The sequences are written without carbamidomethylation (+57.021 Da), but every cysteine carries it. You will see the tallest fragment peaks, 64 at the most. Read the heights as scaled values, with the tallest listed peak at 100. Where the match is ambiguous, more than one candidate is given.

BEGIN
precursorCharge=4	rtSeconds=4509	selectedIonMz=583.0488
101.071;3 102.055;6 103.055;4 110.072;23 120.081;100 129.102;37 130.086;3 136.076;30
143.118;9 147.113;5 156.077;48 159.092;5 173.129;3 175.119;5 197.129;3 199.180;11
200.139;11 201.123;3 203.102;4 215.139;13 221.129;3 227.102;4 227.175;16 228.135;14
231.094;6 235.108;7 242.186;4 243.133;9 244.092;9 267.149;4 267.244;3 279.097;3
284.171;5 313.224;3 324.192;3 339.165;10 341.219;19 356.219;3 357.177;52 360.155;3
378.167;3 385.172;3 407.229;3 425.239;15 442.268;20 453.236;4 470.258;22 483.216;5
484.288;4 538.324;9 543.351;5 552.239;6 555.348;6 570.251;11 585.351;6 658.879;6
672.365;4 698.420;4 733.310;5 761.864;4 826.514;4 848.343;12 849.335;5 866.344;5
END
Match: EGAKDSYDFFTEIKTITVKH
ID confidence: strong, 90%
Modified residues: none
Theoretical neutral mass: 2328.1638 Da
Error: +1.0 ppm
Intensity explained: 49%
Source protein: 2-aminomuconic semialdehyde dehydrogenase (ALDH8A1, Q9H2A2)
Residues: 468-487
Species: Homo sapiens
Precursor neutral mass: 2328.166 Da
Fragment matches: y1 at 156.08; y2 at 284.17; y4 at 484.29; y6 at 698.42; y7 at 826.51; y10^2+ at 585.35; y11^2+ at 658.88; b8 at 866.34; b5-H2O at 483.22; b6-H2O at 570.25; b7-H2O at 733.31; b8-H2O at 848.34; a1 at 102.06; internal-TV-CO at 173.13; internal-TI-H2O at 197.13; internal-AK at 200.14; internal-TV at 201.12; internal-TI at 215.14; internal-IK at 242.19; internal-EI at 243.13; internal-YD at 279.10; internal-FTE-H2O at 360.16; internal-FTE at 378.17; immonium H at 110.07; immonium F at 120.08; immonium Y at 136.08

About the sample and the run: The sample was sourced from Homo sapiens. Sample details: material: liver tissue; method: LC-MS/MS, Q Exactive HF. Fragmentation = HCD.